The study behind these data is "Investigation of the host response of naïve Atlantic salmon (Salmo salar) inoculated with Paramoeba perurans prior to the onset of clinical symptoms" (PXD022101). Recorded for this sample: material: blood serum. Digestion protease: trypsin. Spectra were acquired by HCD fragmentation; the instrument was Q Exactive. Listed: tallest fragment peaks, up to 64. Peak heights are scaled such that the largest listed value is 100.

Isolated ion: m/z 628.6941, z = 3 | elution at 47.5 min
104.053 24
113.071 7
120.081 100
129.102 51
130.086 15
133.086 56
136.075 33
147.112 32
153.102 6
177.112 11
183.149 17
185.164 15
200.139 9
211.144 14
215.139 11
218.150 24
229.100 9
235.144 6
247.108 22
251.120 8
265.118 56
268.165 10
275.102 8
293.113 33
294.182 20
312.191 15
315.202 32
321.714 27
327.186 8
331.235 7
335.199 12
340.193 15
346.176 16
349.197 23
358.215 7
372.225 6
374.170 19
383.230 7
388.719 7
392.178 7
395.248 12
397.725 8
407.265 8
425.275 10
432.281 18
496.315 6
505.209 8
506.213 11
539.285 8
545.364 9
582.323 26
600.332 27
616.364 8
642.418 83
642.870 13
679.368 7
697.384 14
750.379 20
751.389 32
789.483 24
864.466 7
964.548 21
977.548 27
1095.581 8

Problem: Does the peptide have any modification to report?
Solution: No, none.

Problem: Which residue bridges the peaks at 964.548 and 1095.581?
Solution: The step is 131.033; methionine (M) has residue mass 131.040 and matches it.

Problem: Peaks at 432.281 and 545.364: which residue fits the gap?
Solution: The residue mass of leucine or isoleucine (L/I) is 113.084, which matches the gap of 113.083.

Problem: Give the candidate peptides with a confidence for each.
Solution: AKLEGTPPLGMFPLTLAK (99%)

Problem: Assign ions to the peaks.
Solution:
immonium M: 104.053
immonium F: 120.081
y1-H2O: 129.102
y1-NH3: 130.086
y1: 147.112
PL-CO internal: 183.149
b2: 200.139
PL internal: 211.144
LT internal: 215.139
y2: 218.150
PLG internal: 268.165
PLT-H2O internal: 294.182
PLT internal: 312.191
y6²⁺: 321.714
y3: 331.235
b7-H2O²⁺: 340.193
b7²⁺: 349.197
b8-H2O²⁺: 388.719
y7²⁺: 395.248
b8²⁺: 397.725
PLTL internal: 425.275
y4: 432.281
PLTLA internal: 496.315
b11-H2O²⁺: 539.285
y5: 545.364
b6-H2O: 582.323
b6: 600.332
y6: 642.418
y12²⁺: 642.870
b7-H2O: 679.368
b7: 697.384
y7: 789.483
b10: 964.548
y9: 977.548
b11: 1095.581